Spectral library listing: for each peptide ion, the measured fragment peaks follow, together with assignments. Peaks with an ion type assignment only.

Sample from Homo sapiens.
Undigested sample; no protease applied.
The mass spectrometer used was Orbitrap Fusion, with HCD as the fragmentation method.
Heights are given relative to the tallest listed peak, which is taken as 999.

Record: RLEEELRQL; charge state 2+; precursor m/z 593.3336
[
• 86.096 = 609 "Imm-L/I"
• 101.071 = 144 "Imm-Q"
• 102.055 = 141 "Imm-E"
• 112.087 = 328 "Imm-R-NH3"
• 132.102 = 104 "y1"
• 242.150 = 191 "y2-H2O"
• 243.134 = 175 "y2-NH3"
• 253.166 = 269 "b2-NH3"
• 270.193 = 119 "b2"
• 371.241 = 106 "a3"
• 382.209 = 211 "b3-NH3"
• 399.235 = 378 "b3"
• 416.262 = 216 "y3"
• 463.755 = 289 "b7 2+"
• 500.284 = 93 "a4"
• 511.251 = 172 "b4-NH3"
• 527.786 = 118 "b8 2+"
• 528.278 = 694 "b4"
• 529.346 = 407 "y4"
• 584.820 = 793 "precursor-NH3 2+"
• 629.325 = 445 "a5"
• 640.295 = 341 "b5-NH3"
• 657.320 = 999 "b5"
• 742.410 = 102 "a6"
• 769.420 = 123 "y6-H2O"
• 770.404 = 360 "b6"
• 787.429 = 309 "y6"
• 909.477 = 270 "b7-NH3"
• 916.472 = 249 "y7"
• 1029.557 = 211 "y8"
]
Confidence in the match: very high, 99%

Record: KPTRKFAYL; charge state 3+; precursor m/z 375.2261
[
• 84.081 = 999 "Imm-K-NH3"
• 86.097 = 347 "Imm-L/I"
• 112.087 = 19 "Imm-R-NH3"
• 120.081 = 43 "Imm-F"
• 132.103 = 194 "y1"
• 136.076 = 291 "Imm-Y"
• 199.109 = 14 "int. PT"
• 295.167 = 28 "y2"
• 355.211 = 32 "int. PTR"
• 369.553 = 438 "precursor-NH3 3+"
• 415.259 = 17 "b7 2+"
• 466.280 = 15 "b4-NH3"
• 483.306 = 29 "b4"
• 488.278 = 103 "b8-NH3 2+"
• 496.791 = 133 "b8 2+"
• 498.291 = 264 "y8 2+"
• 630.379 = 22 "int. PTRKF"
• 701.414 = 82 "int. PTRKFA"
]
Confidence in the match: high, 95%

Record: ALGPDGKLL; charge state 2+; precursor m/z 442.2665
[
• 84.081 = 99 "Imm-K-NH3"
• 86.096 = 999 "Imm-L/I"
• 127.086 = 149 "int. GP-CO"
• 132.102 = 119 "y1"
• 143.118 = 40 "int. LG-CO"
• 155.081 = 82 "int. GP"
• 157.133 = 599 "a2"
• 171.113 = 40 "int. LG"
• 185.092 = 19 "int. PD-CO"
• 185.128 = 301 "b2"
• 186.124 = 83 "int. GK"
• 213.087 = 57 "int. PD"
• 242.150 = 165 "b3"
• 245.186 = 29 "y2"
• 270.109 = 108 "int. GPD"
• 299.208 = 17 "int. GKL"
• 301.151 = 26 "int. DGK"
• 321.695 = 176 "y6 2+"
• 327.130 = 53 "int. GPDG"
• 350.206 = 327 "y7 2+"
• 398.204 = 52 "int. PDGK"
• 406.747 = 47 "y8 2+"
• 414.235 = 52 "int. DGKL"
• 430.303 = 59 "y4"
• 433.261 = 73 "precursor-H2O 2+"
• 511.288 = 21 "int. PDGKL"
• 545.330 = 70 "y5"
• 639.345 = 31 "b7"
• 642.381 = 123 "y6"
• 681.393 = 23 "y7-H2O"
• 699.403 = 589 "y7"
• 752.430 = 86 "b8"
]
Confidence in the match: very high, 99%

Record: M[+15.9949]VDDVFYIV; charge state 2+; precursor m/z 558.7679
[
• 86.097 = 999 "Imm-L/I"
• 118.087 = 151 "y1"
• 120.081 = 148 "Imm-F"
• 136.076 = 470 "Imm-Y"
• 219.117 = 89 "a2"
• 231.172 = 213 "y2"
• 247.113 = 71 "b2"
• 249.161 = 39 "int. YI-CO"
• 277.156 = 31 "int. YI"
• 298.142 = 17 "b3-CH4SO"
• 330.132 = 50 "int. VDD"
• 362.140 = 54 "b3"
• 394.236 = 19 "y3"
• 413.170 = 36 "b4-CH4SO"
• 477.168 = 176 "b4"
• 512.236 = 19 "b5-CH4SO"
• 548.244 = 55 "a5"
• 576.238 = 127 "b5"
• 659.307 = 36 "b6-CH4SO"
• 695.311 = 32 "a6"
• 705.294 = 22 "b6-H2O"
• 723.307 = 262 "b6"
• 822.373 = 50 "b7-CH4SO"
• 858.376 = 39 "a7"
• 868.363 = 52 "b7-H2O"
• 886.371 = 673 "b7"
• 999.456 = 120 "b8"
]
Confidence in the match: very high, 99%

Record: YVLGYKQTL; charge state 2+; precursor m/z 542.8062
[
• 84.044 = 23 "Imm-Q-NH3"
• 84.081 = 115 "Imm-K-NH3"
• 86.096 = 352 "Imm-L/I"
• 101.071 = 28 "Imm-Q"
• 132.102 = 108 "y1"
• 136.076 = 999 "Imm-Y"
• 171.113 = 18 "int. LG"
• 185.165 = 31 "int. VL-CO"
• 213.160 = 18 "int. VL"
• 233.150 = 52 "y2"
• 235.144 = 810 "a2"
• 245.132 = 24 "b2-H2O"
• 257.161 = 25 "int. KQ"
• 263.139 = 440 "b2"
• 292.166 = 65 "int. YK"
• 334.177 = 32 "int. LGY"
• 343.198 = 37 "y3-H2O"
• 349.188 = 27 "int. GYK"
• 358.209 = 21 "b3-H2O"
• 361.209 = 19 "y3"
• 376.224 = 66 "b3"
• 411.741 = 58 "y7 2+"
• 433.246 = 21 "b4"
• 462.272 = 37 "int. LGYK"
• 489.304 = 79 "y4"
• 533.802 = 125 "precursor-H2O 2+"
• 578.294 = 26 "b5-H2O"
• 596.309 = 29 "b5"
• 652.363 = 59 "y5"
• 691.378 = 85 "y6-H2O"
• 709.389 = 214 "y6"
• 804.463 = 42 "y7-H2O"
• 805.453 = 28 "y7-NH3"
• 822.473 = 506 "y7"
• 852.462 = 41 "b7"
• 921.541 = 20 "y8"
• 953.510 = 60 "b8"
]
Confidence in the match: very high, 99%

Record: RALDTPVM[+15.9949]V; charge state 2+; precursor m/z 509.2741
[
• 86.096 = 83 "Imm-L/I"
• 112.087 = 20 "Imm-R-NH3"
• 118.086 = 62 "y1"
• 169.134 = 42 "int. PV-CO"
• 197.129 = 28 "int. PV"
• 201.123 = 248 "y2-CH4SO"
• 211.119 = 26 "b2-NH3"
• 247.111 = 42 "y2-H2O"
• 265.122 = 514 "y2"
• 318.677 = 39 "b6-H2O 2+"
• 327.682 = 91 "b6 2+"
• 341.230 = 46 "b3"
• 344.164 = 80 "int. PVM[+15.9949]"
• 377.216 = 72 "b7 2+"
• 439.230 = 74 "b4-NH3"
• 441.729 = 140 "b8-H2O 2+"
• 450.734 = 695 "b8 2+"
• 456.257 = 428 "b4"
• 461.243 = 132 "y4"
• 477.275 = 184 "precursor-CH4SO 2+"
• 500.269 = 119 "precursor-H2O 2+"
• 529.310 = 47 "a5"
• 539.294 = 149 "b5-H2O"
• 557.305 = 663 "b5"
• 562.291 = 19 "y5"
• 626.362 = 29 "a6"
• 636.347 = 18 "b6-H2O"
• 654.357 = 34 "b6"
• 725.430 = 446 "a7"
• 735.414 = 31 "b7-H2O"
• 753.425 = 999 "b7"
• 836.462 = 24 "b8-CH4SO"
• 900.460 = 158 "b8"
]
Confidence in the match: very high, 99%